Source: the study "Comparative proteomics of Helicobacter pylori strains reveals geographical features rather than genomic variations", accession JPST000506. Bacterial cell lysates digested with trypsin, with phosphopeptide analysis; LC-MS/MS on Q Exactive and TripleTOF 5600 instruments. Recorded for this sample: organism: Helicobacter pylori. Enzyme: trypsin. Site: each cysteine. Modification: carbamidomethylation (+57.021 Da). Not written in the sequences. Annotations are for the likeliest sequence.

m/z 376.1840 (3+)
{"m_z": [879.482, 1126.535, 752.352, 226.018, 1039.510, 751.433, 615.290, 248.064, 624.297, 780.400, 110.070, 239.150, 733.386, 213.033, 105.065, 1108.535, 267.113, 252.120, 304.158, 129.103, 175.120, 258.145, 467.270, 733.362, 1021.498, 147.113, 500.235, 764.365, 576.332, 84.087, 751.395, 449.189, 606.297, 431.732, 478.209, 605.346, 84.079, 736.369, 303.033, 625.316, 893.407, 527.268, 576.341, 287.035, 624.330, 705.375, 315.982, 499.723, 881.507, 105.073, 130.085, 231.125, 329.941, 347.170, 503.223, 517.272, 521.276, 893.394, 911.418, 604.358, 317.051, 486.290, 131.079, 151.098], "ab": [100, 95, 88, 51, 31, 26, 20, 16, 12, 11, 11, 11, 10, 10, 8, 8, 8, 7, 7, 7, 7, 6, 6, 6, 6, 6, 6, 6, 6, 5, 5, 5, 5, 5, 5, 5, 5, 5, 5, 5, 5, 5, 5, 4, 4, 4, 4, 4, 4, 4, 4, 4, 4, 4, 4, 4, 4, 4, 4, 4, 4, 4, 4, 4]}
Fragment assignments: 147.11 y1, 780.40 y7, 879.48 y8, 1039.51 y9, 252.12 b4^2+, 129.10 y1-H2O, 130.09 y1-NH3, 258.15 y2-H2O, 606.30 y6-H2O, 431.73 y8-NH3^2+, 1021.50 y9-H2O, 84.08 K-NH3 immonium, 110.07 H immonium
Proposed sequence: SCVRPGGHEK (95%)
PTMs: only the fixed ones
Monoisotopic mass: 1125.5349 Da
Precursor error: -4.2 ppm
Matched intensity: 28%
Bond coverage: 5 of 9
Measured neutral mass: 1125.530 Da
Stretches of unproven order: P5-E9